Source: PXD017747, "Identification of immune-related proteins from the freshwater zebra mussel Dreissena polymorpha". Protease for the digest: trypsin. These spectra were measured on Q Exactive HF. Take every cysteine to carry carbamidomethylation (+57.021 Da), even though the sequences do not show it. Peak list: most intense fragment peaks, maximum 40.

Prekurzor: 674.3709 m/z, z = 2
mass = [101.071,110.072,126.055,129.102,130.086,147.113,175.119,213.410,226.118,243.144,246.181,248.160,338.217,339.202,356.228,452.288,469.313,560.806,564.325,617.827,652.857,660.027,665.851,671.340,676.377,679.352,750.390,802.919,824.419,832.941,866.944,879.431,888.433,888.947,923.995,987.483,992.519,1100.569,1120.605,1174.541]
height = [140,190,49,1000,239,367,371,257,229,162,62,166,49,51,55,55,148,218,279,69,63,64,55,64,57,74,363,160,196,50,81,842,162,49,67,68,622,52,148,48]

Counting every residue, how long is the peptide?
The peptide has 11 residues.

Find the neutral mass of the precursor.
1346.727 Da, calculated as (m/z − 1.00728) × 2.

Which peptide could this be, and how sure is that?
INKLEADFNKR
Confidence in the match: almost certain

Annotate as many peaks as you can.
ion	m/z
y1	175.12
int NK	243.14
b3-18	338.22
b3-17	339.20
b3	356.23
b4-17	452.29
b4	469.31
y9^2	560.81
y4	564.33
y10^2	617.83
prec-17^2	665.85
y5	679.35
y6	750.39
y7	879.43
y8	992.52
y9	1120.61

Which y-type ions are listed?
y1, y4, y5, y6, y7, y8, y9 and y10.

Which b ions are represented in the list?
b3 and b4.

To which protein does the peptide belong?
C-type lectin domain-containing protein (DPMN_100975, A0A9D4LGP6), residues 334 to 344.